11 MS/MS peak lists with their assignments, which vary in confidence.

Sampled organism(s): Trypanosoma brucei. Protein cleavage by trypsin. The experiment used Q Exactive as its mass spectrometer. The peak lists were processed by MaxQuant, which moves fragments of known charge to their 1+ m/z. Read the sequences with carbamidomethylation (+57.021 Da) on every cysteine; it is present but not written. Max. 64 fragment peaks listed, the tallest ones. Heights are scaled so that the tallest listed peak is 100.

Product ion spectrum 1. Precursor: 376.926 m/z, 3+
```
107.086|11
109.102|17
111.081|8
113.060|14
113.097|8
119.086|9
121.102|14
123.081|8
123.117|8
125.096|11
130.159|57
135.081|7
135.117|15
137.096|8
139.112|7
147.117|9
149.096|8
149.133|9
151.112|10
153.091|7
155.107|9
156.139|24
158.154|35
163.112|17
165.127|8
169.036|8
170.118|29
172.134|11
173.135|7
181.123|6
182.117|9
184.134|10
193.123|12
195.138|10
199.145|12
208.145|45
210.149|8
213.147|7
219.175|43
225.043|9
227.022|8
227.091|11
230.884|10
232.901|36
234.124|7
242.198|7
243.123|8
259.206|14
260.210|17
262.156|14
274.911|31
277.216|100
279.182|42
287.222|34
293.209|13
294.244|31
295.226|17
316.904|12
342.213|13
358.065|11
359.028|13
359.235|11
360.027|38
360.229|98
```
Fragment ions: no ion series assigned
Possible sequences: no reliable match

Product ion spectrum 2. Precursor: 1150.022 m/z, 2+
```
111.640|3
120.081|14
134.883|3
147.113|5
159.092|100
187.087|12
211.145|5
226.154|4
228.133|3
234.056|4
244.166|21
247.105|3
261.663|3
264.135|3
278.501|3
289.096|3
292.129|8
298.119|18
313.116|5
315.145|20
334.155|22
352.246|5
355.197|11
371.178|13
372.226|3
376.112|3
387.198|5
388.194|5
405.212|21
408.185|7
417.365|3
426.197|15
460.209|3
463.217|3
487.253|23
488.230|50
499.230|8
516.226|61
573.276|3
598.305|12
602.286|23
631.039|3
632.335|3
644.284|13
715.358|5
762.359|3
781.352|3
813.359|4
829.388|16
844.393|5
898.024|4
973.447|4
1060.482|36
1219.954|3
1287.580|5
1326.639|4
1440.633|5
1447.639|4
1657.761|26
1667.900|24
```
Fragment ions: no ion series assigned
Possible sequences: not identified

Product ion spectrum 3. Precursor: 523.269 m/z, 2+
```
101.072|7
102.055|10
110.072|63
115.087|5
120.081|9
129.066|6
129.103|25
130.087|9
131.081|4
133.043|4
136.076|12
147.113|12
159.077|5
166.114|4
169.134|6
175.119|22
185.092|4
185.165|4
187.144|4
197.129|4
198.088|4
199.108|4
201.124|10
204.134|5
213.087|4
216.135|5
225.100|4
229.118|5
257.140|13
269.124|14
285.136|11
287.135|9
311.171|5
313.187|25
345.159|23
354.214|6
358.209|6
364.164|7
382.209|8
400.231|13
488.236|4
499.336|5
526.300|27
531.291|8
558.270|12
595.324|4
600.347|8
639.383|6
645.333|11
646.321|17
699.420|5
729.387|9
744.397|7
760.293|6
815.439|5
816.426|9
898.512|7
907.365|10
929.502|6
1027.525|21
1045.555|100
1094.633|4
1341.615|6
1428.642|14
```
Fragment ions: no ion series assigned
Possible sequences: not identified

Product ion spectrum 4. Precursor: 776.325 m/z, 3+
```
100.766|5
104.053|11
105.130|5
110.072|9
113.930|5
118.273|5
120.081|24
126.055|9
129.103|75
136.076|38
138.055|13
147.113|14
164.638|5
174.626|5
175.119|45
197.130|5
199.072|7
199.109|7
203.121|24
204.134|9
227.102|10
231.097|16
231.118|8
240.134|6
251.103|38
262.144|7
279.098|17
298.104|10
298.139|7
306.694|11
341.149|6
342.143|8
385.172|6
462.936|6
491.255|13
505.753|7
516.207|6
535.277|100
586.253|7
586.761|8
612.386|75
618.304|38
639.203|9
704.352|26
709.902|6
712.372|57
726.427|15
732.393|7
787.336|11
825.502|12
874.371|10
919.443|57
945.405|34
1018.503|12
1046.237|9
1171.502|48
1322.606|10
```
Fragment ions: no ion series assigned
Possible sequences: no confident match

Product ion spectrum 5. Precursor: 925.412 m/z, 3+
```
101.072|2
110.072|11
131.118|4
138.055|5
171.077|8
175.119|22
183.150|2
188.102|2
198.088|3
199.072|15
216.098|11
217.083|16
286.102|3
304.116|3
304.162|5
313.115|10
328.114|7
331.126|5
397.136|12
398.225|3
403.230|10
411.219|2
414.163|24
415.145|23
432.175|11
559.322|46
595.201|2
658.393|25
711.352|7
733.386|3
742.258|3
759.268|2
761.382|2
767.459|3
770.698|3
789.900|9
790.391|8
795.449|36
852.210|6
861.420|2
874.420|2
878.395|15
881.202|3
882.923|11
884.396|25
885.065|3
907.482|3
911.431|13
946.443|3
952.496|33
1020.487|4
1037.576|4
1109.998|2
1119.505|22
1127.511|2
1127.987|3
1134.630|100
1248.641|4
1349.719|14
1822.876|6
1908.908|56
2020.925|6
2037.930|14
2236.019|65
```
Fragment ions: no ion series assigned
Possible sequences: no confident match

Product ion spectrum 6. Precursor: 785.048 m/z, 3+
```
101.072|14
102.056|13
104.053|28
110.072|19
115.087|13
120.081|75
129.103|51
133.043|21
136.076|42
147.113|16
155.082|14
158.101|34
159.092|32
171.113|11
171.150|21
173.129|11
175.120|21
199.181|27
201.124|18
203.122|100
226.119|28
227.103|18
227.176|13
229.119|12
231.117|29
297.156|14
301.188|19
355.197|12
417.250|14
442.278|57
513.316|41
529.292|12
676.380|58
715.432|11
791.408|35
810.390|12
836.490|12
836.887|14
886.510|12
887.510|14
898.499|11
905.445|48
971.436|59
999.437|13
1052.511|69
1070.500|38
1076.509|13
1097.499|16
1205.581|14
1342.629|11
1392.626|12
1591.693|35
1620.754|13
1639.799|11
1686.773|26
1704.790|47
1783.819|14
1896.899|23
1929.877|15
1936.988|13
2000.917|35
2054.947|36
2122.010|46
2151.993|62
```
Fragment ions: no ion series assigned
Possible sequences: no confident match

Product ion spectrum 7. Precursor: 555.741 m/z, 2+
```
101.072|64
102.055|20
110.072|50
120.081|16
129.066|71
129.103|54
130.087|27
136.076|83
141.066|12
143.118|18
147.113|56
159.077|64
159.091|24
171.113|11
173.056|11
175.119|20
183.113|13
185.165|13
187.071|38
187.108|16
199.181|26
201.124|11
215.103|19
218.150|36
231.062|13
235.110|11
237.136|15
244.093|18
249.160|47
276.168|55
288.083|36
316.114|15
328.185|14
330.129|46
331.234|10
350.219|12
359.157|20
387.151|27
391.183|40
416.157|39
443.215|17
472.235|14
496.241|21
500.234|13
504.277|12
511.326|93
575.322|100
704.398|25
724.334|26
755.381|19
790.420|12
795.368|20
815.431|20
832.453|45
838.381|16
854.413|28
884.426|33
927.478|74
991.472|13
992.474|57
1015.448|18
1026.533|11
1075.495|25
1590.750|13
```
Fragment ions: no ion series assigned
Possible sequences: unassigned

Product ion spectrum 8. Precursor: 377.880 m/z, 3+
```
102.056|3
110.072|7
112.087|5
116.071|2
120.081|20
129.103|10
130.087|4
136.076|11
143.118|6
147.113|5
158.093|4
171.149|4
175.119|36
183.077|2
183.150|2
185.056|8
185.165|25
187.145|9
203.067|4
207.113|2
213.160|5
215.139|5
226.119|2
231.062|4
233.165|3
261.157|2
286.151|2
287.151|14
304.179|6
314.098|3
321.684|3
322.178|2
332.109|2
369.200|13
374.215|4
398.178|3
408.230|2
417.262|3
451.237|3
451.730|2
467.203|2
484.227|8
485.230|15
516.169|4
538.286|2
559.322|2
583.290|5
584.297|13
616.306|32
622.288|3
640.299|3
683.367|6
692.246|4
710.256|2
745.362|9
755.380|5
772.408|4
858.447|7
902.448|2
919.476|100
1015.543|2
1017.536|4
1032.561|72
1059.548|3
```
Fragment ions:
175.119,y1 +R
616.306,y5
772.408,y6 +R
919.476,y7 +F
1032.561,y8 +L
213.160,b2 +VL
158.093,y1-NH3
755.380,y6-NH3
902.448,y7-NH3
451.237,y7-H2O++
451.730,y7-NH3++
1015.543,y8-NH3
185.165,a2
226.119,int. PQ
304.179,int. FR
417.262,int. LFR
112.087,immonium R-NH3
120.081,immonium F
Possible sequences:
1. VLFRPQTDR - strong, 85%
2. something else - very weak, 15%
Mods: none

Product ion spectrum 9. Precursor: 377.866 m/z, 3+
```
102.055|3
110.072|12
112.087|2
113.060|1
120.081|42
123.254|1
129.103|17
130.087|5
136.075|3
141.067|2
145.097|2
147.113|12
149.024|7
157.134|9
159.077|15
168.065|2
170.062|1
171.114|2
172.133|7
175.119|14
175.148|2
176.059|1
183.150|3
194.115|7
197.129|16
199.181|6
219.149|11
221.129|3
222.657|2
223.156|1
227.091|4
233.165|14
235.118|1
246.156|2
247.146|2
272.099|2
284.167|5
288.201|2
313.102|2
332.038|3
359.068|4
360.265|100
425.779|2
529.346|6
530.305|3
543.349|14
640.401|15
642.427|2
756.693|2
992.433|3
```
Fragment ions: no ion series assigned
Possible sequences: not identified

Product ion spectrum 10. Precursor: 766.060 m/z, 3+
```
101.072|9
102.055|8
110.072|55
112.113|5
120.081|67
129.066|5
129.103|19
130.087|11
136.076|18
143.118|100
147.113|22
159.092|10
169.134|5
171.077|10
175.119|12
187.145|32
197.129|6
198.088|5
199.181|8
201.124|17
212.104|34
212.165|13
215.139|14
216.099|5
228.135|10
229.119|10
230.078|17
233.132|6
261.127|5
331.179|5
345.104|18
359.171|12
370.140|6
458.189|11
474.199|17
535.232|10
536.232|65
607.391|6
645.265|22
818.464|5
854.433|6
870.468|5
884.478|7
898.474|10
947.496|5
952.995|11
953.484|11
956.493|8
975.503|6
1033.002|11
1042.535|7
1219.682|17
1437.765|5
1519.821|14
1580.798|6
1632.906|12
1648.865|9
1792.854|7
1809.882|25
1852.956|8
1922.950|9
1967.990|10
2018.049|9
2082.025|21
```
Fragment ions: no ion series assigned
Possible sequences: unknown

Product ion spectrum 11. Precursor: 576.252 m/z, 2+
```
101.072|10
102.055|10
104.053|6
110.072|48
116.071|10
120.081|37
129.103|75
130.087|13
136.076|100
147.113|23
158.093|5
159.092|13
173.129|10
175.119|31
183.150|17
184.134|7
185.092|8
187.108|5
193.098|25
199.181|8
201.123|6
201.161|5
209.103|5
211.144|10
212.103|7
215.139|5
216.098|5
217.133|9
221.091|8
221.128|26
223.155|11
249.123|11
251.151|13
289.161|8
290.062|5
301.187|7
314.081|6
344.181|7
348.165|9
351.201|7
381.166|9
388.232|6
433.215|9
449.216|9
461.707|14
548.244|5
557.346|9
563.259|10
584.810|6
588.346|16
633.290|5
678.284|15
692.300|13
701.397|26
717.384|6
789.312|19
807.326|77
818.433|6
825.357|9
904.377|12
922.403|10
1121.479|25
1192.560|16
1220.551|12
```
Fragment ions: no ion series assigned
Possible sequences: no confident match